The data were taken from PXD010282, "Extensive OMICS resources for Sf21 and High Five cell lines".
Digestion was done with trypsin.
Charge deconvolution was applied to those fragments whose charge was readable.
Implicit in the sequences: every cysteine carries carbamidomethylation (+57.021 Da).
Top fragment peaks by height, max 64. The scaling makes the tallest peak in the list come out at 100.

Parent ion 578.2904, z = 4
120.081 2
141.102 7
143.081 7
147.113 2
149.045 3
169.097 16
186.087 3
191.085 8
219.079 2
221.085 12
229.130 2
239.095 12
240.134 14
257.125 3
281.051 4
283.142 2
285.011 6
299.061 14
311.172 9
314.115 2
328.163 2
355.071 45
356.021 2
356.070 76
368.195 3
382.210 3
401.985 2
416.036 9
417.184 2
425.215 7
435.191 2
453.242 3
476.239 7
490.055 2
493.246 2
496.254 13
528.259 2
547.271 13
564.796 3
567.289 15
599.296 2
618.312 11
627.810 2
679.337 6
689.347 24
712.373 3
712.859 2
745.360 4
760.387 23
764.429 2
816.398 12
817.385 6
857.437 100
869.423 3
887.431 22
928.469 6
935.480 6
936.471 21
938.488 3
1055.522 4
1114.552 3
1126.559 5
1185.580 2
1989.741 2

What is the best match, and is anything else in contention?
#1 LSSM[Oxidation]PVGGAAPAAAGGAAPAAAAAEEK (99%)

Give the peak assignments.
857.437: y9, 689.347: y7, 760.387: y8, 887.431: b10, 240.134: internal AAP, 547.271: y5, 816.398: b9, 618.312: y6, 311.172: internal PVGG, 476.239: y4, 425.215: internal PAAAGG, 928.469: y10, 1126.559: b13, 1055.522: b12, 745.360: b8, 382.210: internal PVGGA, 712.373: y17 2+, 257.125: internal GGAA, 938.488: y23 2+, 869.423: b10-H2O, 186.087: internal GGA, 368.195: internal PAAAG, 528.259: y25 4+, 417.184: b4-H2O, 435.191: b4, 147.113: y1